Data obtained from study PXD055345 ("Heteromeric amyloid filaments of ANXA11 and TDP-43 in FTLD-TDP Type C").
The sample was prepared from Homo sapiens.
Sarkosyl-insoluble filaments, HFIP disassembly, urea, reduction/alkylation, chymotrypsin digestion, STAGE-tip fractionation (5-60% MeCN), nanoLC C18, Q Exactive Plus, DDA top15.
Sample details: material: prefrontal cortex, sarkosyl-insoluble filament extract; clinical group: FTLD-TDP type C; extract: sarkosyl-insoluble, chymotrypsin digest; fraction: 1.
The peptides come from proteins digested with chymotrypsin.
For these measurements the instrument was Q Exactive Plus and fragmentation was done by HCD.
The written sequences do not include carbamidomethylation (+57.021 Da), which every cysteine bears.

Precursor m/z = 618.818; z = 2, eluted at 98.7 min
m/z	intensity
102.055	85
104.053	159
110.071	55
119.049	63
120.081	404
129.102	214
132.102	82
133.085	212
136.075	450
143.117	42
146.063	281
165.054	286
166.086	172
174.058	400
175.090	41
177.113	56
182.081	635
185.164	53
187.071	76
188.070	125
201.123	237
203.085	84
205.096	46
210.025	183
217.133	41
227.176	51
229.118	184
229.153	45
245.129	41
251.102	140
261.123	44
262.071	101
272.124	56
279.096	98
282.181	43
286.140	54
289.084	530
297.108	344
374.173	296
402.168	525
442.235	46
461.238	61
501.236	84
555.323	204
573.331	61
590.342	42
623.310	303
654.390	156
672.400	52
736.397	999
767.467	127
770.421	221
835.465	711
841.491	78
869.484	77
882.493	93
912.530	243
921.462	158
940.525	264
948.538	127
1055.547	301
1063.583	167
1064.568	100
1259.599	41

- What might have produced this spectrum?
  (ac)-MDLVLRVADY 0.99

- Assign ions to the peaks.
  {"M immonium": 104.05, "Y immonium": 136.08, "a1": 146.06, "b1": 174.06, "y1": 182.08, "int. AD": 187.07, "int. DL-CO": 201.12, "int. DL": 229.12, "y2-H2O": 279.10, "int. VAD": 286.14, "b2": 289.08, "y2": 297.11, "a3": 374.17, "b3": 402.17, "b4": 501.24, "y5": 623.31, "y6": 736.40, "b6": 770.42, "y7": 835.47, "a7": 841.49, "b7": 869.48, "a8": 912.53, "b8": 940.53, "b9": 1055.55, "y9": 1063.58}

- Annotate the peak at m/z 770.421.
  m/z 770.421 = b6; the first 6 residues (MDLVLR), charge 1+.